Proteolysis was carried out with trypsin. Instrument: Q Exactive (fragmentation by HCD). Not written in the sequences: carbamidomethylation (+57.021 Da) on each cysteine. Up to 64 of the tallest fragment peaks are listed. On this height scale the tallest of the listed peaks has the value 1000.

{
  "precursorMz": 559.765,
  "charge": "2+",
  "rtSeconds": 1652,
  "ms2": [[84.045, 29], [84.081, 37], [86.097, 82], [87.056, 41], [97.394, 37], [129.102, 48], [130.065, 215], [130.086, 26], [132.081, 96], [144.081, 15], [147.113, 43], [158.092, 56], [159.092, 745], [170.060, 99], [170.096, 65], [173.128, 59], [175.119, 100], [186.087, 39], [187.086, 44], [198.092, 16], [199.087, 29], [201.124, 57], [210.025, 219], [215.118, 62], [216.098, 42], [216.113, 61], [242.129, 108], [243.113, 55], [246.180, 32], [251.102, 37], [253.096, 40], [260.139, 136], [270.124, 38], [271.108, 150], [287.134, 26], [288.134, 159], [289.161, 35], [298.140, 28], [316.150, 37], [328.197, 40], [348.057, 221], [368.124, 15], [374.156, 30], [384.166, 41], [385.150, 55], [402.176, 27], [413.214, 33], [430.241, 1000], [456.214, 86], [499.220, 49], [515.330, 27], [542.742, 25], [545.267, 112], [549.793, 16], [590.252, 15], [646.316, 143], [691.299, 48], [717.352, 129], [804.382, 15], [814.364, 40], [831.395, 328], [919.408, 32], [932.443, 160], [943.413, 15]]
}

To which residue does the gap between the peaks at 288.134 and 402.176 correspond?
The gap equals 114.042 and corresponds to asparagine (N), which has a residue mass of 114.043.

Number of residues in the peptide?
10 residues in total.

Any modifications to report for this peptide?
Negative.

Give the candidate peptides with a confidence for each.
{"WTNATDPSAR": "high, 99%"}

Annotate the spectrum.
{"430.241": "y4", "159.092": "imm. W", "831.395": "y8", "932.443": "y9", "288.134": "b2", "646.316": "y6", "260.139": "a2", "717.352": "y7", "545.267": "y5", "175.119": "y1", "158.092": "y1-NH3", "385.150": "b3-NH3", "216.098": "internal-TN", "384.166": "b3-H2O", "87.056": "imm. N", "814.364": "y8-NH3", "186.087": "internal-NA", "270.124": "b2-H2O", "413.214": "y4-NH3", "402.176": "b3", "287.134": "internal-TNA"}

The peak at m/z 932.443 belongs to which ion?
m/z 932.443, ion y9, the last 9 residues (TNATDPSAR), charge 1+.

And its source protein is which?
Asparagine synthetase [glutamine-hydrolyzing] (PLOB_00033941, A0ABN8P4I4), residues 1022 to 1031.